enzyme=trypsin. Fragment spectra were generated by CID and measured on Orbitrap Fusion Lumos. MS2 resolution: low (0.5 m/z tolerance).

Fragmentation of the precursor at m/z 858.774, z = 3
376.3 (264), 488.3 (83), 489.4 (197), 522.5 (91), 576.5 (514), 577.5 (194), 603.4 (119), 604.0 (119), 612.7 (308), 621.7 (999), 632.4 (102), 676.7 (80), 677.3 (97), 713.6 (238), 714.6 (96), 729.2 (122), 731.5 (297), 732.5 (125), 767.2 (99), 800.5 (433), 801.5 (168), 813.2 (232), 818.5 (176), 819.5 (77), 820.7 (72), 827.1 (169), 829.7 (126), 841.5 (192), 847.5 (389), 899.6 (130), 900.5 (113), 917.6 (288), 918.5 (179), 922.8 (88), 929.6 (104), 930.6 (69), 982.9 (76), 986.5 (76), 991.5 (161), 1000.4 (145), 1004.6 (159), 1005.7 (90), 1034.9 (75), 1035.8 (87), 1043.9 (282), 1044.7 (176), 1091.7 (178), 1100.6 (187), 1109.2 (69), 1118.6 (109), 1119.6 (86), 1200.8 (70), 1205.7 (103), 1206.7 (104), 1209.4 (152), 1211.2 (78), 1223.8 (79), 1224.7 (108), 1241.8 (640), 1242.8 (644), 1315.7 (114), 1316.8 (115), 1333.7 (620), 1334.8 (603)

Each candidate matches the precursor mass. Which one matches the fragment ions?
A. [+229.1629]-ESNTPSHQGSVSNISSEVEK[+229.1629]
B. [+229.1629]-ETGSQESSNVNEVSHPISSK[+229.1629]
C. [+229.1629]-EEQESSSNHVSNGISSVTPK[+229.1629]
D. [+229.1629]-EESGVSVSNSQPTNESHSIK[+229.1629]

Chosen: D ([+229.1629]-EESGVSVSNSQPTNESHSIK[+229.1629]).

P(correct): 0.99
Peak labels: 376.3 y1, 488.3 b2, 489.4 y2, 522.5 y7^2+, 576.5 y3, 577.5 y3 iso1, 603.4 b10^2+, 621.7 y9^2+, 632.4 b4, 713.6 y4, 714.6 y4 iso1, 729.2 y11^2+, 731.5 b5, 732.5 b5 iso1, 800.5 y5, 801.5 y5 iso1, 818.5 b6, 819.5 b6 iso1, 829.7 y13^2+, 899.6 b7-H2O, 917.6 b7, 918.5 b7 iso1, 922.8 y15^2+ or b16-H2O^2+, 929.6 y6, 930.6 y6 iso1, 986.5 b8-H2O, 1000.4 b17^2+ or y17^2+, 1004.6 b8, 1005.7 b8 iso1, 1118.6 b9, 1119.6 b9 iso1, 1205.7 b10, 1223.8 y9-H2O, 1224.7 y9-NH3, 1241.8 y9, 1315.7 b11-H2O, 1333.7 b11, 1334.8 b11 iso1